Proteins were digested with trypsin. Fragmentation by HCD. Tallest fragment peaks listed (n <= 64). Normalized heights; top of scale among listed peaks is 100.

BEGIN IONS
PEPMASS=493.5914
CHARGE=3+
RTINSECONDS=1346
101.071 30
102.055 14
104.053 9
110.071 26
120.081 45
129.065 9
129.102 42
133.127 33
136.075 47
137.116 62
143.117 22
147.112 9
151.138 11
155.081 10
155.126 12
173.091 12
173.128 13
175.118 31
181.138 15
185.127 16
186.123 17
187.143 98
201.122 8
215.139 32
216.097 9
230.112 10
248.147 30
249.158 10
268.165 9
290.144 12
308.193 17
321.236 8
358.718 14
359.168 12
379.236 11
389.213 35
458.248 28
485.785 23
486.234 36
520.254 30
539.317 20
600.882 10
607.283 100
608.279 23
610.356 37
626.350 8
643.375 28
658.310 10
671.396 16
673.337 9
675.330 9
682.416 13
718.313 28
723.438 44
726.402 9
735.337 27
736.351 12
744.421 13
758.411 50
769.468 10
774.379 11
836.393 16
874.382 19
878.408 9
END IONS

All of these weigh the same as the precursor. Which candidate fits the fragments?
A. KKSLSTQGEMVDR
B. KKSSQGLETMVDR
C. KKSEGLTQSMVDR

C
Match counts for b and y ions: 5 for A, 5 for B and 10 for C.

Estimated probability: 0.99
Labelled peaks:
101.07 → Imm-Q
102.06 → Imm-E
104.05 → Imm-M
129.10 → b2++
175.12 → y1
290.14 → y2
359.17 → y6-H2O++
389.21 → y3
520.25 → y4
607.28 → y5
626.35 → b6-NH3
643.38 → b6
718.31 → y6-NH3
735.34 → y6
744.42 → b7
836.39 → y7